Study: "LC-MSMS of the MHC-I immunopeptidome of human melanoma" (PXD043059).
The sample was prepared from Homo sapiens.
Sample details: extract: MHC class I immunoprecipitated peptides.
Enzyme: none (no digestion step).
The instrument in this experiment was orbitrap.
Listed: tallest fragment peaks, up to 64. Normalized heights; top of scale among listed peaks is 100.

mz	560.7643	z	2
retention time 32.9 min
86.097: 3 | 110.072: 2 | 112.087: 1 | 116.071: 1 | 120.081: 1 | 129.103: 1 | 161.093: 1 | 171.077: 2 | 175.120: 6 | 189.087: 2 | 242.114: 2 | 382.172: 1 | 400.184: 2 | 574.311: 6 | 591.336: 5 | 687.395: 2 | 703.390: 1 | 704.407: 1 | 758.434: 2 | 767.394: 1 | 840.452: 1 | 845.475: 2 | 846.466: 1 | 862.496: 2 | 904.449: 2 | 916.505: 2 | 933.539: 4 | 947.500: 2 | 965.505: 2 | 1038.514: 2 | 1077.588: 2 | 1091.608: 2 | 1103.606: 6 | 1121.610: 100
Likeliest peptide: ESHQM(+15.99)GIFR
How sure: 90%
Modifications: oxidation on M5
Precursor mass error: +0.8 ppm
Explained intensity: 12%
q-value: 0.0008
Protein: Unconventional myosin-Va (MYO5A, Q9Y4I1)
Precursor neutral mass: 1119.514 Da
Residues whose order the peaks leave open: E1-S2, Q4-F8
Peaks accounted for:
86.097: 3 L/I immonium | 110.072: 2 H immonium | 112.087: 1 R-NH3 immonium | 116.071: 1 none | 120.081: 1 F immonium | 129.103: 1 none | 161.093: 1 none | 171.077: 2 none | 175.120: 6 y1+ | 189.087: 2 a2+ | 242.114: 2 none | 382.172: 1 none | 400.184: 2 none | 574.311: 6 none | 591.336: 5 none | 687.395: 2 none | 703.390: 1 y6-CH4SO+ | 704.407: 1 none | 758.434: 2 none | 767.394: 1 y6+ | 840.452: 1 y7-CH4SO+ | 845.475: 2 none | 846.466: 1 none | 862.496: 2 none | 904.449: 2 y7+ | 916.505: 2 none | 933.539: 4 none | 947.500: 2 none | 965.505: 2 none | 1038.514: 2 none | 1077.588: 2 none | 1091.608: 2 none | 1103.606: 6 none | 1121.610: 100 none